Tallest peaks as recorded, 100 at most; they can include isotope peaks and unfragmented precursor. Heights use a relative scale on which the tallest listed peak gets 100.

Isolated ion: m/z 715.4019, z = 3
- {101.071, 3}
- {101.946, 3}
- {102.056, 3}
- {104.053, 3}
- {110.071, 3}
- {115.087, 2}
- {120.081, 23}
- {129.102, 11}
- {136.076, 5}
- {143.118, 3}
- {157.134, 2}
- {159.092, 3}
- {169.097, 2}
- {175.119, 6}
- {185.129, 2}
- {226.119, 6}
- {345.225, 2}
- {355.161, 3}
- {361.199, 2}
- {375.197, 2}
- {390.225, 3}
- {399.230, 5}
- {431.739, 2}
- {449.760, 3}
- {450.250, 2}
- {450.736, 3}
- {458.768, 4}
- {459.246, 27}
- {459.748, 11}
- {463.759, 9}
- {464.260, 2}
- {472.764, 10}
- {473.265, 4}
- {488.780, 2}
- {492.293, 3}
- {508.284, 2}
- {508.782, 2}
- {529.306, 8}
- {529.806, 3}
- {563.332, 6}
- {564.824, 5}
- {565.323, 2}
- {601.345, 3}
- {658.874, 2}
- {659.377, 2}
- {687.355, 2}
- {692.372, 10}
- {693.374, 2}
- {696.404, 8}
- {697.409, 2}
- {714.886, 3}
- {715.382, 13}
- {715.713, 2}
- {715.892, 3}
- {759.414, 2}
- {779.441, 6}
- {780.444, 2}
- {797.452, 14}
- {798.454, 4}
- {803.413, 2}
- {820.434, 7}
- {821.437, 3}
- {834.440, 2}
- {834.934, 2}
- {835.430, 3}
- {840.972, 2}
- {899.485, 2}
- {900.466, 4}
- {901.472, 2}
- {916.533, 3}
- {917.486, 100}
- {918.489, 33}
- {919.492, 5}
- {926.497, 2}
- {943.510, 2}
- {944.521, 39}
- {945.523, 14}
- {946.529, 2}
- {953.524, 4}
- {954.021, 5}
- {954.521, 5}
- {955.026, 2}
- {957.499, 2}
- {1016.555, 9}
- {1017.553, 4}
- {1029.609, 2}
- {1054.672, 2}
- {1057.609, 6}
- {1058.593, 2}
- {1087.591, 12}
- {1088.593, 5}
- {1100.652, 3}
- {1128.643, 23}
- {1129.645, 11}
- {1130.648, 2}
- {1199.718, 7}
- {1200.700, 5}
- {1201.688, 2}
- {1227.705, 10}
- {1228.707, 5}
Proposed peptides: {"TRLPLDTFIAVPQEAFGLR": "secure"}
Modifications: none | Calculated monoisotopic mass: 2143.1790 Da | Error: +2.3 ppm | Taxon: Akkermansia muciniphila | Precursor neutral mass: 2143.184 Da
Annotation:
y1	175.12
y3	345.23
y4	492.29
y5	563.33
y6	692.37
y7	820.43
y8	917.49
y8^2	459.25
y9	1016.56
y9^2	508.78
y10	1087.59
b6	696.40
b7	797.45
b7^2	399.23
b8	944.52
b8^2	472.76
b9	1057.61
b9^2	529.31
b10	1128.64
b10^2	564.82
b11	1227.71
y7-NH3	803.41
y8-NH3	900.47
y8-NH3^2	450.74
b7-H2O	779.44
b7-H2O^2	390.23
b8-H2O^2	463.76
a9	1029.61
a10	1100.65
a11	1199.72
internal IA-CO	157.13
internal IA	185.13
internal PQ	226.12
internal PQE	355.16
immonium Q	101.07
immonium E	102.06
immonium F	120.08
y8^2 M+1	459.75
b8-H2O^2 M+1	464.26
b8^2 M+1	473.27
b9^2 M+1	529.81
b10^2 M+1	565.32
y6 M+1	693.37
b6 M+1	697.41
b7-H2O M+1	780.44
b7 M+1	798.45
y7 M+1	821.44
y8-NH3 M+1	901.47
y8 M+1	918.49
y8 M+2	919.49
b8 M+1	945.52
b8 M+2	946.53
y9 M+1	1017.55
y10 M+1	1088.59
b10 M+1	1129.65
b10 M+2	1130.65
b11 M+1	1228.71

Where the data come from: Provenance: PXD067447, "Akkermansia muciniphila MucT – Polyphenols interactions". The sample was sourced from Akkermansia muciniphila ATCC BAA-835. Conditions of this sample: strain: MucT (ATCC BAA-835); material: cells; medium: basal medium; treatment: vehicle control; time: 12 h. Proteins were subjected to digestion with trypsin. Instrument = Orbitrap Exploris 480; fragmentation = HCD.